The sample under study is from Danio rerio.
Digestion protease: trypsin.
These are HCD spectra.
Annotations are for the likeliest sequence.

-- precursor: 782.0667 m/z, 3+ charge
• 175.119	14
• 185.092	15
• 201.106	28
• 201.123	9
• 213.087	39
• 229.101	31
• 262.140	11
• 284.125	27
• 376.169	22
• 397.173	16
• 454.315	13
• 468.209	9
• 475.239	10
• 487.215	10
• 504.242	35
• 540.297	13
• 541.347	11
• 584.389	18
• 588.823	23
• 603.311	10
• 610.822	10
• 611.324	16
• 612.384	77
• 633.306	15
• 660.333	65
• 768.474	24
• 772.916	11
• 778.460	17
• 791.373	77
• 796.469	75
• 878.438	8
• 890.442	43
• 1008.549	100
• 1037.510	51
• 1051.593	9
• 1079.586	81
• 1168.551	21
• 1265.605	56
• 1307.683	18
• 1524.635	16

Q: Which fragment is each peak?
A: 185.092 = internal-PS, 201.106 = internal-PM-28, 213.087 = internal-PD, 229.101 = internal-PM, 262.140 = y2, 284.125 = internal-PDA, 376.169 = internal-PMF, 397.173 = internal-PSPD, 454.315 = b4, 468.209 = internal-PSPDA, 475.239 = internal-PMFV, 487.215 = y4-17, 504.242 = y4, 540.297 = b11(2+), 541.347 = b5, 584.389 = a6, 588.823 = b12(2+), 603.311 = y5, 612.384 = b6, 633.306 = y11(2+), 660.333 = y6, 768.474 = a8, 778.460 = b8-18, 791.373 = y7, 796.469 = b8, 890.442 = y8, 1008.549 = b10, 1037.510 = y9, 1051.593 = a11, 1079.586 = b11, 1168.551 = y10, 1265.605 = y11, 1307.683 = b13

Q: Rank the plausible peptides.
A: RVVVSAPSPDAPMFVMGVNQDK
Confidence in the match: confident, 99%
Not ruled out: none

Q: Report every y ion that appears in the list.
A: y2, y4, y5, y6, y7, y8, y9, y10 and y11.

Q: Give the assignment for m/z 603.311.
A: At m/z 603.311: y5, corresponding to the last 5 residues (VNQDK), charge 1+.